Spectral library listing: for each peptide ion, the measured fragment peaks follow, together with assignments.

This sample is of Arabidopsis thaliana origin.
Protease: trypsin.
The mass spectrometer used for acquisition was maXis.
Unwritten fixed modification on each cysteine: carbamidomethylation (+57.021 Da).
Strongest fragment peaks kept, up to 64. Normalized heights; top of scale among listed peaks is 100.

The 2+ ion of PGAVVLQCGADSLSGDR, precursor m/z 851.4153
> 226.120 ... 12 [b3]
> 254.145 ... 9
> 297.157 ... 6
> 297.191 ... 33 [a4]
> 315.167 ... 9
> 325.187 ... 62 [b4]
> 339.199 ... 6
> 347.168 ... 7 [y3]
> 396.260 ... 33 [a5]
> 424.254 ... 82 [b5]
> 434.201 ... 27 [y4]
> 438.271 ... 12
> 457.277 ... 6
> 467.261 ... 8
> 469.246 ... 7
> 509.348 ... 14 [a6]
> 513.238 ... 7
> 537.339 ... 37 [b6]
> 559.285 ... 7
> 563.270 ... 8
> 582.323 ... 7
> 604.297 ... 7
> 634.313 ... 46 [y6]
> 648.367 ... 8 [b7-NH3]
> 653.362 ... 7
> 665.399 ... 35 [b7]
> 696.267 ... 8
> 744.369 ... 7
> 749.345 ... 14 [y7]
> 818.407 ... 8
> 820.381 ... 7 [y8]
> 825.430 ... 15 [b8]
> 832.358 ... 11
> 841.418 ... 10
> 842.406 ... 28 [p-H2O++]
> 844.348 ... 8
> 844.417 ... 12
> 848.390 ... 36
> 848.851 ... 18
> 848.860 ... 7
> 849.506 ... 91
> 853.388 ... 13
> 853.492 ... 9
> 877.402 ... 40 [y9]
> 953.480 ... 9 [b10]
> 1001.388 ... 7
> 1036.443 ... 19
> 1037.433 ... 78 [y10]
> 1060.493 ... 7
> 1068.517 ... 6 [b11]
> 1135.510 ... 14
> 1141.573 ... 19
> 1148.490 ... 10
> 1160.414 ... 8
> 1165.489 ... 69 [y11]
> 1222.543 ... 23
> 1268.614 ... 6
> 1278.573 ... 100 [y12]
> 1293.569 ... 9
> 1377.646 ... 62 [y13]
> 1405.670 ... 11
> 1474.557 ... 9
> 1476.723 ... 16 [y14]
> 1527.700 ... 6 [b16]
ID confidence: 0.99